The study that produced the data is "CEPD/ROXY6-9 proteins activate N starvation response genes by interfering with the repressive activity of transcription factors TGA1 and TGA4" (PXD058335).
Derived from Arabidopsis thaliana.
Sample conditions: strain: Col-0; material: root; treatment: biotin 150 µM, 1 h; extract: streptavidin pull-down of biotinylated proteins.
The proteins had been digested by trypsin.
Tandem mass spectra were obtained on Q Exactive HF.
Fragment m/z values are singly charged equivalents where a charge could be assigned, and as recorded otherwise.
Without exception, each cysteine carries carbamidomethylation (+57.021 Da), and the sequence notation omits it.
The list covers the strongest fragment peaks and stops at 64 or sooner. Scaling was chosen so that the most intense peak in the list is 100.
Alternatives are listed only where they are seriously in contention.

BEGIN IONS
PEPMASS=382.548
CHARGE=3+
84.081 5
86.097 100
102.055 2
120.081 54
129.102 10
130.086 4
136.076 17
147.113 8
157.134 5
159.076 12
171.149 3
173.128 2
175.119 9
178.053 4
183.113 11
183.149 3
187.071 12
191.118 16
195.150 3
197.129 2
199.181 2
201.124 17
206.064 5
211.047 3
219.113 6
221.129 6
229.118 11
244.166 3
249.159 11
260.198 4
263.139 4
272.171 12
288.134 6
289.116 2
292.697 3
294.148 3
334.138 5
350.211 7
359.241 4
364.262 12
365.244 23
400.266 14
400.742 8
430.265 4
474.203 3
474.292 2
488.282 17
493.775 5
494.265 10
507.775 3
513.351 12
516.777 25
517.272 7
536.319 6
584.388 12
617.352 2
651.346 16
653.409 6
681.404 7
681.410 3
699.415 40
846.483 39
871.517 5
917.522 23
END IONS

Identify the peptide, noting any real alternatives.
LDAFS(+27.99)AIKPR
Match probability: 90%
Not ruled out: none in contention

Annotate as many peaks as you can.
175.12 is y1+, 272.17 is y2+, 400.27 is y3+, 513.35 is y4+, 584.39 is y5+, 292.70 is y5++, 699.42 is y6+, 350.21 is y6++, 846.48 is y7+, 917.52 is y8+, 516.78 is y9++, 229.12 is b2+, 681.40 is y6-H2O+, 507.78 is y9-H2O++, 201.12 is a2+, 159.08 is internal DA-CO, 187.07 is internal DA, 191.12 is internal AF-CO, 219.11 is internal AF, 334.14 is internal DAF, 84.08 is imm. K-NH3, 86.10 is imm. L/I, 120.08 is imm. F